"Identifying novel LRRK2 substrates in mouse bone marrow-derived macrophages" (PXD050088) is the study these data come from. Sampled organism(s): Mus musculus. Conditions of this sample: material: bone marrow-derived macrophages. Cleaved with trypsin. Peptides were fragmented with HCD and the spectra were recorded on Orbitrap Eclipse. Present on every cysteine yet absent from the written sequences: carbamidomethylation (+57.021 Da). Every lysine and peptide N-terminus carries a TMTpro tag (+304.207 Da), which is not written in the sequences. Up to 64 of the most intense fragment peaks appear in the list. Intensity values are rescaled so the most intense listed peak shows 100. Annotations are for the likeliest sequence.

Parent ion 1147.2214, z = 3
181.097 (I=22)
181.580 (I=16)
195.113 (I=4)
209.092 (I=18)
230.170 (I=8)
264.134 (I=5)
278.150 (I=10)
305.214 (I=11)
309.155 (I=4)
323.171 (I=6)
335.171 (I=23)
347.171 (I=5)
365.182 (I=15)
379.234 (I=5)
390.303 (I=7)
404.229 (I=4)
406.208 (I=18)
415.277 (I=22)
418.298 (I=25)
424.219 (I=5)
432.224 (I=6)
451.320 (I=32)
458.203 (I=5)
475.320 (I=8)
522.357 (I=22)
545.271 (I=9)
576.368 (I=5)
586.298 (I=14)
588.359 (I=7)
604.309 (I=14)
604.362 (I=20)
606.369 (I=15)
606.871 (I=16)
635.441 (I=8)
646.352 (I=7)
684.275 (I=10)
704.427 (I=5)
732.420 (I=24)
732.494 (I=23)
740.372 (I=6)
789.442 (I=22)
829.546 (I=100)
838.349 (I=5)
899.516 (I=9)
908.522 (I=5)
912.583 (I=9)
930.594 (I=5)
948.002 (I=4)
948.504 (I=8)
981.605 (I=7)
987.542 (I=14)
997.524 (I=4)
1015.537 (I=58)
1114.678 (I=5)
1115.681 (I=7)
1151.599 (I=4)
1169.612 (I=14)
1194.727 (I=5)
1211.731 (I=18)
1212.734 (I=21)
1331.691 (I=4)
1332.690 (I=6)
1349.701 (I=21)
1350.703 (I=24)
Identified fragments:
  451.32 y1 +K
  522.36 y2 +A
  635.44 y3 +L
  732.49 y4 +P
  829.55 y5 +P
  415.28 y5²⁺
  930.59 y6 +T
  1114.68 y8 +PS
  1211.73 y9 +P
  606.37 y9²⁺
  418.30 b1 +L
  475.32 b2 +G
  604.36 b3 +E
  732.42 b4 +Q
  789.44 b5 +G
  1015.54 b7 +PE
  1169.61 b9 +PG
  912.58 y6-H2O
  948.00 y15-H3PO4²⁺
  997.52 b7-H2O
  1151.60 b9-H2O
  1349.70 b11-H3PO4
  390.30 a1
  576.37 a3
  704.43 a4
  987.54 a7
  195.11 PP internal
  323.17 PPQ internal
  379.23 PPLA internal
  305.21 cleaved tag
  606.87 y9²⁺ M+1
  948.50 y15-H3PO4²⁺ M+1
  1115.68 y8 M+1
  1212.73 y9 M+1
  1350.70 b11-H3PO4 M+1
Match: LGEQGPEPGPT[Phospho]PPQT[Phospho]PT[Phospho]PPSTPPLAK
How sure: 98%
Modifications: phosphorylation on T11, phosphorylation on T15 and phosphorylation on T17 | Formula: C132[13C]14H236N31[15N]4O53P3 | Monoisotopic mass: 3438.6412 Da | Mass error: +0.3 ppm | Bond coverage: 15 of 25 | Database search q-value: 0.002 | Protein's organism: Mus musculus | Order not shown by the fragments: P6-E7, P8-G9, P10-T17, P19-S20